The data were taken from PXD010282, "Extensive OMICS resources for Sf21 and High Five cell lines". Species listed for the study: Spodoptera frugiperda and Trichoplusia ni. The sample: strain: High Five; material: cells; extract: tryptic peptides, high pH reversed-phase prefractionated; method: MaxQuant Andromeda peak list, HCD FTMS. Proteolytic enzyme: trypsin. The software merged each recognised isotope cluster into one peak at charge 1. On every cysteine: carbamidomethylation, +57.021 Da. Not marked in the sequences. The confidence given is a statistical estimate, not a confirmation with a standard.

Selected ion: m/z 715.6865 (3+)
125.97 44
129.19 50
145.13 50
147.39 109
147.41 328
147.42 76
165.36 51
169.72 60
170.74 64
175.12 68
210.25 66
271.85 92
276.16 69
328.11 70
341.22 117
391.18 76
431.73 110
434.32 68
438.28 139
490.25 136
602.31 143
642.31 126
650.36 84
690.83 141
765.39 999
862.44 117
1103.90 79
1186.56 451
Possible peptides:
#1 RLPAPDDPPPADSDVPDKDK: 0.90
Mods: none; Precursor error: -0.4 ppm; Backbone bonds with an ion: 6 of 19; Protein match: Uncharacterized protein LOC113506778 isoform X1 (LOC113506778, A0A7E5WY62); Protein positions: 302-321; Precursor neutral mass: 2144.038 Da; Order not fixed by the main ion series: R1-A4, P5-D6, P10-V15, P16-K20
Annotated peaks:
m/z 765.39: b7+
m/z 1186.56: y11+
m/z 602.31: y5+
m/z 690.83: y13++
m/z 438.28: b4+
m/z 642.31: y12++
m/z 862.44: b8+
m/z 431.73: b8++
m/z 650.36: b6+
m/z 328.11: int PDD